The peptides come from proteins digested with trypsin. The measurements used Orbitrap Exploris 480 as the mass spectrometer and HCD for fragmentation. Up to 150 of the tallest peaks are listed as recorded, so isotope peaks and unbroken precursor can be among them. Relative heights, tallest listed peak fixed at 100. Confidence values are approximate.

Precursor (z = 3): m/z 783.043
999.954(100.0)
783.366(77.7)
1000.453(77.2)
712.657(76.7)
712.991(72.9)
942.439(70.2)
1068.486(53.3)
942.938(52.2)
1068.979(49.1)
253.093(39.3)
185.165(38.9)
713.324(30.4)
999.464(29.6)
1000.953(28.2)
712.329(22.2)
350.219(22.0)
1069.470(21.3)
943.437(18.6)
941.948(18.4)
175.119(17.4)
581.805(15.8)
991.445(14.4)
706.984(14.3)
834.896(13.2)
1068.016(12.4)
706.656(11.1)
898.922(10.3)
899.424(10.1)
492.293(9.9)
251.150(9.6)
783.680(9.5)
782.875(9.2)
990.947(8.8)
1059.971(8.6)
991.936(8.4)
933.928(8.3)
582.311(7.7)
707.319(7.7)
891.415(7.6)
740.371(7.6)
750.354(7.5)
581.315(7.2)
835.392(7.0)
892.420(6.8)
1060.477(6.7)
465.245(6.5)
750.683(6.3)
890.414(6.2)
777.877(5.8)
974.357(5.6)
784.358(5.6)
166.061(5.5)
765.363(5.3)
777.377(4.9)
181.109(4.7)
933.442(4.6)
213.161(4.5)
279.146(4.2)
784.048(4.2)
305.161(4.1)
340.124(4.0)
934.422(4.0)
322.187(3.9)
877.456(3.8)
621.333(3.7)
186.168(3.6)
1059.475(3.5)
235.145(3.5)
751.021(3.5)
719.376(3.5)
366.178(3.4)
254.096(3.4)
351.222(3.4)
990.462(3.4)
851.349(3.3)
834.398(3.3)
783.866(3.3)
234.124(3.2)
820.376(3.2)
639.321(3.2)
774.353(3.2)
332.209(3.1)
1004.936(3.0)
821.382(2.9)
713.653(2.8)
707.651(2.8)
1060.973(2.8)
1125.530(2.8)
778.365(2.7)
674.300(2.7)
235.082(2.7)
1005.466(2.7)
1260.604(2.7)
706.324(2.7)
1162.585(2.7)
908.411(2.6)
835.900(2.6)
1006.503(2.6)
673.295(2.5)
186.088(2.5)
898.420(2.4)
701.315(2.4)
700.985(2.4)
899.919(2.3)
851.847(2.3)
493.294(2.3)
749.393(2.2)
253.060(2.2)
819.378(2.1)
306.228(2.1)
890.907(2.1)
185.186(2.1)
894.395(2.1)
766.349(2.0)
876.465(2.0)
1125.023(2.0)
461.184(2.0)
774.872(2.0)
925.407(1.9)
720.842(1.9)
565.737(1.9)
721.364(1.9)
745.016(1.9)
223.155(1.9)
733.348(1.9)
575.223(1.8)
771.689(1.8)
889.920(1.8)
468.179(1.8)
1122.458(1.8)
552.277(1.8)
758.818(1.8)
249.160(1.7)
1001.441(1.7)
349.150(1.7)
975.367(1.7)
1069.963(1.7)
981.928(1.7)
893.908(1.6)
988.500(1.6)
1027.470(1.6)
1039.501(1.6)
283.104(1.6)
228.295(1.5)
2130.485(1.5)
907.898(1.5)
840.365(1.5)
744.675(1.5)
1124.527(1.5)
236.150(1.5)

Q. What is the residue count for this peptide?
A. Its length is 19 residues.

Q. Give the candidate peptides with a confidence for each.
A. VIHDSQNNYDREQQQGLFR
Confidence in the match: 99%

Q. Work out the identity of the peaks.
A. 175.12 = y1 | 185.17 = a2 | 186.17 = a2 M+1 | 213.16 = b2 | 305.16 = y2-NH3 | 322.19 = y2 | 332.21 = b3-H2O | 340.12 = internal-HDS | 350.22 = b3 | 351.22 = b3 M+1 | 366.18 = internal-IHD | 465.25 = b4 | 492.29 = y4 | 493.29 = y4 M+1 | 552.28 = b5 | 581.32 = y9²⁺ | 712.33 = y17³⁺ | 777.38 = y12²⁺ | 777.88 = y12²⁺ M+1 | 834.40 = y13²⁺ | 876.47 = y7 | 889.92 = y14-NH3²⁺ | 890.41 = b8-H2O | 898.42 = y14²⁺ | 908.41 = b8 | 933.44 = y15-NH3²⁺ | 941.95 = y15²⁺ | 990.46 = y16-H2O²⁺ | 990.95 = y16-NH3²⁺ | 991.45 = y16-NH3²⁺ M+1 | 999.46 = y16²⁺ | 1059.48 = y17-NH3²⁺ | 1059.97 = y17-NH3²⁺ M+1 | 1060.48 = y17-NH3²⁺ M+2 | 1060.97 = y17-NH3²⁺ M+3 | 1124.53 = y18²⁺ | 1125.02 = y18²⁺ M+1 | 1125.53 = y18²⁺ M+2